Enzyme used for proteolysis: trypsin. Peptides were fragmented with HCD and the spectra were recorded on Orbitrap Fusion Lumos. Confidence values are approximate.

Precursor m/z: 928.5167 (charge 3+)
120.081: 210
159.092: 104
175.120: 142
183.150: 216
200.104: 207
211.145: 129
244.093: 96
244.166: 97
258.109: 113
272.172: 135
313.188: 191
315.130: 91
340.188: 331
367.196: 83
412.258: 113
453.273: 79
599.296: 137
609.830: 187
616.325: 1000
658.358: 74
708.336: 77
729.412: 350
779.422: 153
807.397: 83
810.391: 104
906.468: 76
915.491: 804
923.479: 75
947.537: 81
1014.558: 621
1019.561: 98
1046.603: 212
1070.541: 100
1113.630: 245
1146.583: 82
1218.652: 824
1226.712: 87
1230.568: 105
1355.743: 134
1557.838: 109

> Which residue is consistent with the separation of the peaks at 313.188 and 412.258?
A gap of 99.070 fits valine (V), residue mass 99.068.

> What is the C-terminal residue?
R, that is, arginine.

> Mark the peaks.
ion	m/z
immonium W	159.092
y1+	175.120
PI-CO internal	183.150
b2+	200.104
PI internal	211.145
b3+	313.188
PIE internal	340.188
b4+	412.258
PIEL internal	453.273
y5-NH3+	599.296
b11++	609.830
y5+	616.325
b12++	658.358
y6+	729.412
b14++	779.422
y7+	915.491
b9+	947.537
y8+	1014.558
b18-NH3++	1019.561
b10+	1046.603
y9+	1113.630
b11+	1218.652
y10+	1226.712
b14+	1557.838

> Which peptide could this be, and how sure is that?
AQLVVIAHDVD[Carbamidomethyl]PIELVVWLPALC[Carbamidomethyl]R
Confidence in the match: highly likely, 90%
Alternatives: none close